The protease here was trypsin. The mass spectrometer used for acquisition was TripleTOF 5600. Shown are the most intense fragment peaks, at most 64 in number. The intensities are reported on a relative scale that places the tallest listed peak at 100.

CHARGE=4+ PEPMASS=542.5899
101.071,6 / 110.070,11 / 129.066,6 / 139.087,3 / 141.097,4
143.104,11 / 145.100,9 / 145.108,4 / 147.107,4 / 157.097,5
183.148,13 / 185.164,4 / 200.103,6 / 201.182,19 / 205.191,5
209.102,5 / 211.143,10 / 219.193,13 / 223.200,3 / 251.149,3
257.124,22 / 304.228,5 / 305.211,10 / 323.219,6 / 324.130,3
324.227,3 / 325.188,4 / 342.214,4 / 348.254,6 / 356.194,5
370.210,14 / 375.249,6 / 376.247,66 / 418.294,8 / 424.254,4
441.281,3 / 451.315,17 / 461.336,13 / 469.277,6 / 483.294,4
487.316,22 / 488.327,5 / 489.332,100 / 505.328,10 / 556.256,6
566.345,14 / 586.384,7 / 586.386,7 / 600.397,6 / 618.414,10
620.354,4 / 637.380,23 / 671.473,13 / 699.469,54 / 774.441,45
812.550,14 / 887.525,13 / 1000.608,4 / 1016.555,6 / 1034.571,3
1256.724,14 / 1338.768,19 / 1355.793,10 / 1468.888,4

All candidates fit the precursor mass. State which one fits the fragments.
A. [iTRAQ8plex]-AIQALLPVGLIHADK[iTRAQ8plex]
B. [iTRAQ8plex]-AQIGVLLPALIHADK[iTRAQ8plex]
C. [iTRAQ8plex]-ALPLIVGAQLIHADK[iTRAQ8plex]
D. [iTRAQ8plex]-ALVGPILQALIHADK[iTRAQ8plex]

[iTRAQ8plex]-ALPLIVGAQLIHADK[iTRAQ8plex], option C. Compare the matched b and y ions: 8 for A, 7 for B, 14 for C and 8 for D.

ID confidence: 0.99
Fragment matches: Q immonium (101.07) | H immonium (110.07) | GA internal (129.07) | VG internal (157.10) | LP-CO internal (183.15) | AQ internal (200.10) | HA internal (209.10) | LP internal (211.14) | IH internal (251.15) | GAQ internal (257.12) | intact tag (305.21) | HAD internal (324.13) | LPL internal (324.23) | a1 (348.25) | VGAQ internal (356.19) | GAQL internal (370.21) | b1 (376.25) | y1 (451.32) | a2 (461.34) | b2 (489.33) | y2 (566.35) | b3 (586.39) | y3-NH3 (620.35) | y3 (637.38) | a4 (671.47) | b4 (699.47) | y4 (774.44) | b5 (812.55) | y5 (887.53) | y6 (1000.61) | y9 (1256.72) | y10-NH3 (1338.77) | y10 (1355.79) | y11 (1468.89)